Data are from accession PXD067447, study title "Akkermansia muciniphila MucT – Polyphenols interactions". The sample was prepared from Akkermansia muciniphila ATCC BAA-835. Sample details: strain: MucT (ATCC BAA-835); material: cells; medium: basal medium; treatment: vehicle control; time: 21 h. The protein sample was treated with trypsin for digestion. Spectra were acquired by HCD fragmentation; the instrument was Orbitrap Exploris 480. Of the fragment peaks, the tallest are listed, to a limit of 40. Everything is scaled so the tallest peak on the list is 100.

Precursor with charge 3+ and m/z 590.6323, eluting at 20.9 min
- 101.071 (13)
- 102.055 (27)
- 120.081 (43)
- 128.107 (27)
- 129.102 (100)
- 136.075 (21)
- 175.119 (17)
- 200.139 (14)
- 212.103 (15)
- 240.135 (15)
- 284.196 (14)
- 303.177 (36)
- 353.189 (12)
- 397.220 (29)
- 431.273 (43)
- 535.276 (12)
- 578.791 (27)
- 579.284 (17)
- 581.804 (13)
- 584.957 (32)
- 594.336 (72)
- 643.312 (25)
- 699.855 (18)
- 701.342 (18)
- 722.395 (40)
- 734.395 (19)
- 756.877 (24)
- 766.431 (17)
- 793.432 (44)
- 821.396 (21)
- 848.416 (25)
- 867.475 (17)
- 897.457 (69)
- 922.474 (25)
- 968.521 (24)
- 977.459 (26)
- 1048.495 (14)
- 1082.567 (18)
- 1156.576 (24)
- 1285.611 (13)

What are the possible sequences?
KENLESFEAQYKAGR, high, 99%

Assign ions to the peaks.
* 101.071 = imm. Q
* 102.055 = imm. E
* 120.081 = imm. F
* 136.075 = imm. Y
* 175.119 = y1
* 200.139 = KA internal
* 240.135 = b2-H2O
* 303.177 = y3
* 353.189 = y6-NH3++
* 397.220 = y7++
* 431.273 = y4
* 535.276 = y9++
* 578.791 = y10++
* 584.957 = precursor-NH3+++
* 594.336 = y5
* 643.312 = y11++
* 699.855 = y12++
* 701.342 = b6
* 722.395 = y6
* 756.877 = y13++
* 793.432 = y7
* 821.396 = y14++
* 848.416 = b7
* 922.474 = y8
* 977.459 = b8
* 1048.495 = b9
* 1156.576 = y10
* 1285.611 = y11

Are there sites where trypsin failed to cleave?
Cleavage did not occur after K1 and K12; the total is 2.

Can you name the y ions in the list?
y1, y3, y4, y5, y6, y7, y8, y9, y10, y11, y12, y13 and y14.

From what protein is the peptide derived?
ATP-dependent zinc metalloprotease FtsH (ftsH, B2UMY1), residues 51 to 65.